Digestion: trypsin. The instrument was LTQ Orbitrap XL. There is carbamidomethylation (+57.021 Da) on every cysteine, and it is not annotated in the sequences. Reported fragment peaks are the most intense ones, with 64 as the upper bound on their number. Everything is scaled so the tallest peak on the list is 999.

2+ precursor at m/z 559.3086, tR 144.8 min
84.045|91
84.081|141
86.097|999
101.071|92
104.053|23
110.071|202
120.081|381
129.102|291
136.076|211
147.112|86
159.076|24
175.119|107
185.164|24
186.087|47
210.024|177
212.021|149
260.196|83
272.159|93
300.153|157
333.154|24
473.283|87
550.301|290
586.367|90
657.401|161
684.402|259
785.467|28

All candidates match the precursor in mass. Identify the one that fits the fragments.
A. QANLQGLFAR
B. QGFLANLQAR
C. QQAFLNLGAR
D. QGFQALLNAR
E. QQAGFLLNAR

Final answer: D, QGFQALLNAR. b and y ions that find a matching peak: 1 for A, 4 for B, 1 for C, 7 for D and 3 for E.

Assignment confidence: firm
Explained peaks:
84.045: imm Q-NH3
86.097: imm L/I
101.071: a1+
120.081: imm F
175.119: y1+
186.087: b2+
333.154: b3+
473.283: y4+
550.301: precursor-H2O++
586.367: y5+
657.401: y6+
785.467: y7+